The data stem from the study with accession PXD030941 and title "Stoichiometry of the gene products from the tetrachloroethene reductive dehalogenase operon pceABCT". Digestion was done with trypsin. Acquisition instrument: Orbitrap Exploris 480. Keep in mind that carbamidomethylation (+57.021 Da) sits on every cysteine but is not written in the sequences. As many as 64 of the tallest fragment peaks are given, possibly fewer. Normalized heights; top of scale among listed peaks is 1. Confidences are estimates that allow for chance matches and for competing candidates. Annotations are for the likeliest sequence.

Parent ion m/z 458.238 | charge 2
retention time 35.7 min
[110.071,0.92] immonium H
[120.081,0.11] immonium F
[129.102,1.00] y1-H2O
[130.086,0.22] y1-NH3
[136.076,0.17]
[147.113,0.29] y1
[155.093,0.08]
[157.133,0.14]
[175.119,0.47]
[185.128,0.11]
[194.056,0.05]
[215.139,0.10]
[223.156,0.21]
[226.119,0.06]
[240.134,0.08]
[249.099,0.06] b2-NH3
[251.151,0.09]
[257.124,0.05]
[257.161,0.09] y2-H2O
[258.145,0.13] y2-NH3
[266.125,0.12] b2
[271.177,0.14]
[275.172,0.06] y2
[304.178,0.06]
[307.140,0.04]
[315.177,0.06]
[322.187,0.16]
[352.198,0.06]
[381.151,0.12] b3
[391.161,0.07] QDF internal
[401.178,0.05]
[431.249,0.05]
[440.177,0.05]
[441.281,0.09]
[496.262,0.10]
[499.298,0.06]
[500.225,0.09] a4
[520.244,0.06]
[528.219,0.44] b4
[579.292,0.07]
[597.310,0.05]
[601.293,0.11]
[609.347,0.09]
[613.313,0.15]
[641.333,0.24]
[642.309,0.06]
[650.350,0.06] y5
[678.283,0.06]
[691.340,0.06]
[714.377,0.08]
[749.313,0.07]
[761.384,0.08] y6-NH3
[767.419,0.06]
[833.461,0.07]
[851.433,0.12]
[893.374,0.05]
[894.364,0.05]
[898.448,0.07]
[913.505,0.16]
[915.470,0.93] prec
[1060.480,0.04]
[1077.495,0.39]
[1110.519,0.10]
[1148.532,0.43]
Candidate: HQDFIQK
Conf.: 98%
Modified residues: none | Chemical formula: C41H62N12O12 | Explained intensity: 48% | Backbone bonds with an ion: 5 of 6 | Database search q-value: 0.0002 | Neutral mass: 914.461 Da | Peptide ends: one end was not made by the enzyme | Residues the ladder does not order: H1-Q2